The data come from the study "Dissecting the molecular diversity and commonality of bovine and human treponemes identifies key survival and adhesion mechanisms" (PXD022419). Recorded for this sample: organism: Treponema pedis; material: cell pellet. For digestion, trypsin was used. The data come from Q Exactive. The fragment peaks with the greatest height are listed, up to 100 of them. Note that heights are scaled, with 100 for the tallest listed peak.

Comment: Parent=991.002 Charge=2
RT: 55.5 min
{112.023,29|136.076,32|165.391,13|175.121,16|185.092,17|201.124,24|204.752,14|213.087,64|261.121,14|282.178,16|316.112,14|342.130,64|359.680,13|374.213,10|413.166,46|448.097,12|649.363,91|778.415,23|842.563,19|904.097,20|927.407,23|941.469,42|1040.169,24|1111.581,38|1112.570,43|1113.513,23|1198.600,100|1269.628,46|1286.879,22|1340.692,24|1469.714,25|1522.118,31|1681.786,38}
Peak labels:
  175.12 y1 +R
  649.36 y5
  778.42 y6 +E
  941.47 y7 +Y
  1111.58 y9 +GI
  1198.60 y10 +S
  1269.63 y11 +A
  1340.69 y12 +A
  1469.71 y13 +E
  1681.79 y15 +PD
  201.12 b2 +LS
  282.18 b3-H2O
  185.09 int. PD-CO
  213.09 int. PD
  261.12 int. PY
  316.11 int. DEA
  342.13 int. PDE
  413.17 int. PDEA
  136.08 Imm-Y
Possible sequences:
  LSVPDEAASGIYEPYITR (confidence 99%)
Matched intensity: 71%
Precursor neutral mass: 1979.989 Da
Specificity: one end was not made by the enzyme